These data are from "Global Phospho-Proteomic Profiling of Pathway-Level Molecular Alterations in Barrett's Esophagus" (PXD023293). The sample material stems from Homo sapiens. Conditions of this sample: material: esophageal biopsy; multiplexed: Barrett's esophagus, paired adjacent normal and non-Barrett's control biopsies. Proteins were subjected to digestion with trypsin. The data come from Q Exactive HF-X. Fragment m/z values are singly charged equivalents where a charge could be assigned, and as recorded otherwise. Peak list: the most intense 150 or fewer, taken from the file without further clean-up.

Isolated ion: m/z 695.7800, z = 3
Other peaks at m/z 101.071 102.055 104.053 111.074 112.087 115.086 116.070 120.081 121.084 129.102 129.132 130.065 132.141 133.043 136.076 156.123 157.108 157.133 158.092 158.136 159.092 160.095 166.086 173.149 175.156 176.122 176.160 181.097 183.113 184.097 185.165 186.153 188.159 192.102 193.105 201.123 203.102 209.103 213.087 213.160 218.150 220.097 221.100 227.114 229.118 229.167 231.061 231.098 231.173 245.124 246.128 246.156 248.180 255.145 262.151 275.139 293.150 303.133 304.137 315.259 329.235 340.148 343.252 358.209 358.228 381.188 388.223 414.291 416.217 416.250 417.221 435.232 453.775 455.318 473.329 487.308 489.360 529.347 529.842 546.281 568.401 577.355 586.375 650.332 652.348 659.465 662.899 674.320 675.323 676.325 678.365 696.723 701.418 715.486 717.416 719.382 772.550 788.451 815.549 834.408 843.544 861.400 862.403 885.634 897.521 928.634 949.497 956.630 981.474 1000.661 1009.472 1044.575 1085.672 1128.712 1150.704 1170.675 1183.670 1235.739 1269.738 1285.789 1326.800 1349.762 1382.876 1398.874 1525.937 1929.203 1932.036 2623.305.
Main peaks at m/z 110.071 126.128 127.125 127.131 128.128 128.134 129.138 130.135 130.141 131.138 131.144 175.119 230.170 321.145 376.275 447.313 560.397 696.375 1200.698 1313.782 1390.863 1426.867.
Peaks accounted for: 376.275 (y1); 447.313 (y2); 560.397 (y3); 659.465 (y4); 772.550 (y5); 885.634 (y6); 1000.661 (y7); 358.228 (b1); 715.486 (b2); 843.544 (b3); 956.630 (b4); 1085.672 (b5); 1200.698 (b6); 1313.782 (b7); 1426.867 (b8); 1525.937 (b9); 1183.670 (b6-17); 815.549 (a3); 928.634 (a4); 1285.789 (a7); 1398.874 (a8); 185.165 (int. LV-28); 201.123 (int. DI-28); 213.160 (int. LV); 229.118 (int. DI); 101.071 (imm(Q)); 102.055 (imm(E)); 230.170 (cleaved tag); 126.128 (reporter ion); 127.125 (reporter ion); 127.131 (reporter ion); 128.128 (reporter ion); 128.134 (reporter ion); 129.132 (reporter ion); 129.138 (reporter ion); 130.135 (reporter ion); 130.141 (reporter ion); 131.138 (reporter ion); 131.144 (reporter ion); 132.141 (reporter ion isotope); 231.173 (cleaved tag isotope)
Best candidate: [+229.1629]-QK[+229.1629]QLEDILVLAK[+229.1629]
Confidence: 99%
Modified residues: a TMT 6/10/11-plex tag on the N-terminus, a TMT 6/10/11-plex tag on K2 and a TMT 6/10/11-plex tag on K12; Molecular formula: C87[13C]12H172N19[15N]3O25; Explained intensity: 57%; Bonds covered: 11 of 11; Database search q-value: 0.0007; Organism: Homo sapiens; Neutral mass: 2084.318 Da